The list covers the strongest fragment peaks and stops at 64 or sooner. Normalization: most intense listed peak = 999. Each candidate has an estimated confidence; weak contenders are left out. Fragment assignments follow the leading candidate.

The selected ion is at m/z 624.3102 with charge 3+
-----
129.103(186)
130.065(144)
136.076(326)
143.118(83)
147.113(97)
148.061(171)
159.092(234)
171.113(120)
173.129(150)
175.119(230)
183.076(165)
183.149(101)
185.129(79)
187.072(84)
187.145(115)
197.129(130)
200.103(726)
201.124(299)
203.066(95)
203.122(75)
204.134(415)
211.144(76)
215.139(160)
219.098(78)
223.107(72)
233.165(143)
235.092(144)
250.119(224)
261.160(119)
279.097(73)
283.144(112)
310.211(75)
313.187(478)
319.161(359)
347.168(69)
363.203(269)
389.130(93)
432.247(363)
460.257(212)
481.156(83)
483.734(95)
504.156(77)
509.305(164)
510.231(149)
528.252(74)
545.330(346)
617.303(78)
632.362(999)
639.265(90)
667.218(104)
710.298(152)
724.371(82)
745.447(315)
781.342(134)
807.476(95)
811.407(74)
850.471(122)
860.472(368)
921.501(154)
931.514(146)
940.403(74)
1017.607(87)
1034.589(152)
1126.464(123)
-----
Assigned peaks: y1 +K (147.113) | y6 (632.362) | y7 +L (745.447) | y8 +D (860.472) | y9 +A (931.514) | b2 +AQ (200.103) | b3 +L (313.187) | b4 +F (460.257) | b8 (940.403) | b10 +AD (1126.464) | y1-H2O (129.103) | b2-NH3 (183.076) | internal DSDA (389.130) | internal YDSD (481.156) | immonium Y (136.076)
Likeliest peptide: AQLFYDSDADLGLLN[+0.9840]SK [very likely]
Modified residues: deamidation on N15
Calculated monoisotopic mass: 1869.8996 Da
Share of listed intensity explained: 38%
Cleavages seen: 8 of 16
Measured neutral mass: 1869.909 Da
Order taken from the database: A1-Q2, Y5-D8, G12-S16

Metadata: Conditions of this sample: organism: Synechococcus; treatment: cyanophage infection. The digestion used trypsin. The measurements used Q Exactive as the mass spectrometer and HCD for fragmentation.